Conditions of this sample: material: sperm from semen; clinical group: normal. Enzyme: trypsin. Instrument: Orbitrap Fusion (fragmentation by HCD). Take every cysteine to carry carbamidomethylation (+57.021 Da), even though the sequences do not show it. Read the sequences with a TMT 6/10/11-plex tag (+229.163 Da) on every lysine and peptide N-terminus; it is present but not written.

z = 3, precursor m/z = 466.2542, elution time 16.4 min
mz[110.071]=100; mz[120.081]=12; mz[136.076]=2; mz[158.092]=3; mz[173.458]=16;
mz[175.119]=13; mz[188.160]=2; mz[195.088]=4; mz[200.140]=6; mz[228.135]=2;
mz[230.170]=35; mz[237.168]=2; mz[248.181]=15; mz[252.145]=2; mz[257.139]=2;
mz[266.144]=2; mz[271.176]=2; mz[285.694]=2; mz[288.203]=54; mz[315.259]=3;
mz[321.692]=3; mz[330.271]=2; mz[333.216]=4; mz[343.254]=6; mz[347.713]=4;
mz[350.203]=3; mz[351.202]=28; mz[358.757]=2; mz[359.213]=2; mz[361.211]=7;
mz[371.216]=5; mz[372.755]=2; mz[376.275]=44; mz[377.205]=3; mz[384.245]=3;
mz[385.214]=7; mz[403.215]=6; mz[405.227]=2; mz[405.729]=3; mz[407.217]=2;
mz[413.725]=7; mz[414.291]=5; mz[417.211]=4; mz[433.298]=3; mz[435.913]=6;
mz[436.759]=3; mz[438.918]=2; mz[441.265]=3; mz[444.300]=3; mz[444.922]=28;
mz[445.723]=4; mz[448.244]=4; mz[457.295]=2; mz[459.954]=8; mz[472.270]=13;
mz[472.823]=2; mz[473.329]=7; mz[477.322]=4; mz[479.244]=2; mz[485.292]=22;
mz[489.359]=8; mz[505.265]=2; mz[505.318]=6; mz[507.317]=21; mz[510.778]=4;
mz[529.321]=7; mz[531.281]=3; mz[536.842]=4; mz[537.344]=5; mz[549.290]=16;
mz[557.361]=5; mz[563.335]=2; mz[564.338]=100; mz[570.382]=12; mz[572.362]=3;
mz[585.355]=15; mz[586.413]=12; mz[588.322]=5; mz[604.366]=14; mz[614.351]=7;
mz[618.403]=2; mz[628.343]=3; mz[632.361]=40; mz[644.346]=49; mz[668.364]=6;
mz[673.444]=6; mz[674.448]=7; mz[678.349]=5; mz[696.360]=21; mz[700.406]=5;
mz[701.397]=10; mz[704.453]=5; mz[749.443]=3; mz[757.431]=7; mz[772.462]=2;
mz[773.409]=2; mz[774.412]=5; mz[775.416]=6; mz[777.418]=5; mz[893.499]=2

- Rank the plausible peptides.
  M[Oxidation]ATFHGMK
Est. probability: 0.99
Close rivals: none in contention

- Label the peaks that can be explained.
  110.07 (immonium H), 120.08 (immonium F), 230.17 (cleaved tag), 351.20 (y(4)++), 376.28 (y(1)+), 377.21 (b(1)+), 384.25 (b(2)-CH4SO+), 417.21 (b(5)++), 444.92 (parent-CH4SO+++), 445.72 (b(6)++), 448.24 (b(2)+), 485.29 (b(3)-CH4SO+), 507.32 (y(2)+), 510.78 (y(7)++), 531.28 (b(3)-H2O+), 549.29 (b(3)+), 564.34 (y(3)+), 632.36 (b(4)-CH4SO+), 668.36 (a(4)+), 678.35 (b(4)-H2O+), 696.36 (b(4)+), 701.40 (y(4)+)

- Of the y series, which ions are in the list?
  y1, y2, y3, y4 and y7.